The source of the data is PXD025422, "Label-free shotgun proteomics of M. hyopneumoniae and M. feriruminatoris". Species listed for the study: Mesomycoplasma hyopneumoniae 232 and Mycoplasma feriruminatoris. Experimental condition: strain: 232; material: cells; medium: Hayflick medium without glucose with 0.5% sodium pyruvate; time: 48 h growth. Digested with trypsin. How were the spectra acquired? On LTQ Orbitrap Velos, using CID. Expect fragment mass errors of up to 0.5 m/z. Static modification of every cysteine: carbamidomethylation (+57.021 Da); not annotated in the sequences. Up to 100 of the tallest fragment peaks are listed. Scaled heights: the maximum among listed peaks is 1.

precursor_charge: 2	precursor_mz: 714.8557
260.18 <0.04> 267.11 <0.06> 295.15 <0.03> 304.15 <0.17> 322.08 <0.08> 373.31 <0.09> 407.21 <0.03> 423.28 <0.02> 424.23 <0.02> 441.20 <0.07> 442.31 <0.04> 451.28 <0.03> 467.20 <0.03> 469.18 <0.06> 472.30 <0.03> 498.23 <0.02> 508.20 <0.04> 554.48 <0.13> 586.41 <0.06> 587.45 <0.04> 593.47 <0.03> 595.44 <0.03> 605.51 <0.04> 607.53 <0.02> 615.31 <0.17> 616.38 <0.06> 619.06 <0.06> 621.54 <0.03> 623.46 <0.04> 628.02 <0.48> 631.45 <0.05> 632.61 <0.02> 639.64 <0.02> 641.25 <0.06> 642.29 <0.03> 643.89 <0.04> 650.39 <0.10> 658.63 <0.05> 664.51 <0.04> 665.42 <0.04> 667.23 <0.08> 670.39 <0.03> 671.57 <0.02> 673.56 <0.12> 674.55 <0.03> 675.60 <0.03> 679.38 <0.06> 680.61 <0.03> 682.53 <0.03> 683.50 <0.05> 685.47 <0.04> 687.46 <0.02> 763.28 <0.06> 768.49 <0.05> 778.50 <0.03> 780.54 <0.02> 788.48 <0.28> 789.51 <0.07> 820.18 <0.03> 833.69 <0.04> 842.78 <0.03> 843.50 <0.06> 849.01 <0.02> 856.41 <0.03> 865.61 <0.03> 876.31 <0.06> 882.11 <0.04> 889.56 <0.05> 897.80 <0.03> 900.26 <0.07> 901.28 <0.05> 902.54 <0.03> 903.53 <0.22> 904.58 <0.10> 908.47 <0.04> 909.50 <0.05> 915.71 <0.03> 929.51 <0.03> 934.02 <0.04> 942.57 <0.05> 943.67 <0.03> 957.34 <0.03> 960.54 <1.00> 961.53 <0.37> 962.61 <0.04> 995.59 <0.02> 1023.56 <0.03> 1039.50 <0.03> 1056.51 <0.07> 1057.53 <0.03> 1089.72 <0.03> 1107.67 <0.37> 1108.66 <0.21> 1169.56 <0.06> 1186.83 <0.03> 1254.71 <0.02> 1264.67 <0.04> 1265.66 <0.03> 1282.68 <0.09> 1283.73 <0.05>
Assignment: SSFFGDSDNVLLK
How sure: secure, 99%
Modifications: none
Calculated monoisotopic mass: 1427.6933 Da
Backbone bonds with an ion: 10 of 12
Termini: one end was not made by the enzyme
Peak assignments: 260.18 = y2, 304.15 = b3-18, 322.08 = b3, 373.31 = y3, 451.28 = b4-18, 469.18 = b4, 498.23 = a5, 508.20 = b5-18, 554.48 = y10^2, 586.41 = y5, 628.02 = y11^2, 641.25 = b6, 642.29 = b6 iso1, 683.50 = y6-18, 788.48 = y7, 789.51 = y7 iso1, 903.53 = y8, 904.58 = y8 iso1, 942.57 = y9-18, 943.67 = y9-18 iso1, 957.34 = b9, 960.54 = y9, 961.53 = y9 iso1, 1039.50 = b10-17, 1056.51 = b10, 1057.53 = b10 iso1, 1107.67 = y10, 1108.66 = y10 iso1, 1169.56 = b11, 1254.71 = y11, 1264.67 = b12-18, 1282.68 = b12, 1283.73 = b12 iso1